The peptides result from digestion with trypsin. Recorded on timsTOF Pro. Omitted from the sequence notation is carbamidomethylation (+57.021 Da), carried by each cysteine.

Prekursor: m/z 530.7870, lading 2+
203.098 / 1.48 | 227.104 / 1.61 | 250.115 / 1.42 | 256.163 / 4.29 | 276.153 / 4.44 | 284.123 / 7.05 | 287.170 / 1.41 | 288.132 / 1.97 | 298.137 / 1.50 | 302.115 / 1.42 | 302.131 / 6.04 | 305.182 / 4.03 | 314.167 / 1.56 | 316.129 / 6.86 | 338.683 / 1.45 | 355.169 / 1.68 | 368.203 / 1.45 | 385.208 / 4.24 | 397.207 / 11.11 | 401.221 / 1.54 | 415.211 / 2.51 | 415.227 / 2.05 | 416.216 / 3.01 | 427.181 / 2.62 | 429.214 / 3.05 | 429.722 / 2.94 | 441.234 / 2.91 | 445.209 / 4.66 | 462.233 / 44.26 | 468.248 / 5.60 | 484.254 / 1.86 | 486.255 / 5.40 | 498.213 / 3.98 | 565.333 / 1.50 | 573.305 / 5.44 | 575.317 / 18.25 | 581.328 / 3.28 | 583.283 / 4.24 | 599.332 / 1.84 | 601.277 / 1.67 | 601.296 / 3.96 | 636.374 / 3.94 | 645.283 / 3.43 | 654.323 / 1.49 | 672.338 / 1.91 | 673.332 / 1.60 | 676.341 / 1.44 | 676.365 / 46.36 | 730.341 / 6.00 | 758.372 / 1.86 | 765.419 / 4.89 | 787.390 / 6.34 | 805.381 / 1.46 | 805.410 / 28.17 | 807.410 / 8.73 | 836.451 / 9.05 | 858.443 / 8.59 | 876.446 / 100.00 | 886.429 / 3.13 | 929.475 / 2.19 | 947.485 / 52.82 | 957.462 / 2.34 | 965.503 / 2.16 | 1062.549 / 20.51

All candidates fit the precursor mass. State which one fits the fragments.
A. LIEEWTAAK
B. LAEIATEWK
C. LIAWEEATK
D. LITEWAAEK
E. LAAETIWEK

LAAETIWEK, candidate E.

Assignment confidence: high
Peaks accounted for:
y_7: 876.446
y_8: 947.485
y_5: 676.365
y_3: 462.233
y_6: 805.410
y_4: 575.317
y_7-H2O: 858.443
int(WE): 316.129
y_6-H2O: 787.390
b_5-H2O: 468.248
b_5: 486.255
y_3-NH3: 445.209
y_2: 276.153
b_3: 256.163
b_4: 385.208
b_6-H2O: 581.328
int(IWE): 429.214
y_7-H2O++: 429.722
y_8-H2O: 929.475
int(WE-CO): 288.132
b_6: 599.332
int(TIW): 401.221
y_5++: 338.683